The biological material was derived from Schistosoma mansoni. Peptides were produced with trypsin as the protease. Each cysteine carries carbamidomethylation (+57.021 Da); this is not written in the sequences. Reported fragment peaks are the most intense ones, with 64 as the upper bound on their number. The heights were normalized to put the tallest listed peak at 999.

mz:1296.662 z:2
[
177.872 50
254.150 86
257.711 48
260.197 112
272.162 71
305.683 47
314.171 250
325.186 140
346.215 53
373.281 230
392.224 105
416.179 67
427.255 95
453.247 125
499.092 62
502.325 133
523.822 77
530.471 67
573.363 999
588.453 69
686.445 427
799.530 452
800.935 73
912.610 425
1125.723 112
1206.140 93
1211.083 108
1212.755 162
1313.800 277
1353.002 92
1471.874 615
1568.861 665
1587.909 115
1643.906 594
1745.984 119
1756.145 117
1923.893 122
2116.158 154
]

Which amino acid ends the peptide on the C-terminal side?
Lysine, i.e. K.

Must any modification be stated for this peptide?
Yes, modified as follows: oxidation on M8.

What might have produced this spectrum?
VATAQDDM[Oxidation]TGDGTTSNVLLIAELLK (0.99)

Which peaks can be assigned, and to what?
573.363  y5
1471.874  y14
1643.906  y16
799.530  y7
686.445  y6
912.610  y8
1313.800  y12
314.171  internal-IAE
373.281  y3
1212.755  y11
325.186  b4-H2O
502.325  y4
453.247  b5-H2O
260.197  y2
1125.723  y10
427.255  internal-LIAE
254.150  b3-H2O
272.162  b3
416.179  internal-TAQD

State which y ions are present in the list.
y2, y3, y4, y5, y6, y7, y8, y10, y11, y12, y14 and y16.

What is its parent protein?
Putative chaperonin containing t-complex protein 1, zeta subunit, tcpz (G4V5L4), residues 80 to 104.

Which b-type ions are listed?
b3.